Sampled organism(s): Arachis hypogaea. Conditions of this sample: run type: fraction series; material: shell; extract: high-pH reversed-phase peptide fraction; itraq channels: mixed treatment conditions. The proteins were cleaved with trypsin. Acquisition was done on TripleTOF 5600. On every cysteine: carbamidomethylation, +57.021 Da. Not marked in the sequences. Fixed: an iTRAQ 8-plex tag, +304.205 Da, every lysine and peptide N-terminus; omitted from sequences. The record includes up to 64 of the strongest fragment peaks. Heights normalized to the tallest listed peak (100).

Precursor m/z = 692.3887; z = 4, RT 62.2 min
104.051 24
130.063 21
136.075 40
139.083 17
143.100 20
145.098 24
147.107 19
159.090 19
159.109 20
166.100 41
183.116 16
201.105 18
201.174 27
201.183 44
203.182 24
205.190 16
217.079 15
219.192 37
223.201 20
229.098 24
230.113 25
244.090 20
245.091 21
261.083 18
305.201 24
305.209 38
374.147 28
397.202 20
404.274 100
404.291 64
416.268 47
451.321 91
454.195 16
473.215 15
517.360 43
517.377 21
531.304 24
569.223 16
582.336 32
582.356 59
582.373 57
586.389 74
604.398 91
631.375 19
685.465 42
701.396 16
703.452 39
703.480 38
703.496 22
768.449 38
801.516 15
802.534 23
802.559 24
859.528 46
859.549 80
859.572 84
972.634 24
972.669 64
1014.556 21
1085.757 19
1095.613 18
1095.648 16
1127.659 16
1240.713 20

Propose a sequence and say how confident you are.
VLSVVGLLQDEVDPMVSVMK
Probability correct: 99%

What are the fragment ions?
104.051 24 imm(M)
130.063 21 ?
136.075 40 ?
139.083 17 ?
143.100 20 ?
145.098 24 ?
147.107 19 ?
159.090 19 ?
159.109 20 ?
166.100 41 ?
183.116 16 ?
201.105 18 ?
201.174 27 ?
201.183 44 ?
203.182 24 ?
205.190 16 ?
217.079 15 ?
219.192 37 ?
223.201 20 ?
229.098 24 ?
230.113 25 ?
244.090 20 ?
245.091 21 ?
261.083 18 ?
305.201 24 ?
305.209 38 cleaved tag
374.147 28 ?
397.202 20 ?
404.274 100 b1
404.291 64 ?
416.268 47 ?
451.321 91 y1
454.195 16 ?
473.215 15 ?
517.360 43 b2
517.377 21 ?
531.304 24 ?
569.223 16 ?
582.336 32 ?
582.356 59 y2
582.373 57 ?
586.389 74 b3-H2O
604.398 91 b3
631.375 19 ?
685.465 42 b4-H2O
701.396 16 ?
703.452 39 b4
703.480 38 ?
703.496 22 ?
768.449 38 y4
801.516 15 ?
802.534 23 b5
802.559 24 ?
859.528 46 ?
859.549 80 b6
859.572 84 ?
972.634 24 b7
972.669 64 ?
1014.556 21 ?
1085.757 19 ?
1095.613 18 y7
1095.648 16 ?
1127.659 16 ?
1240.713 20 ?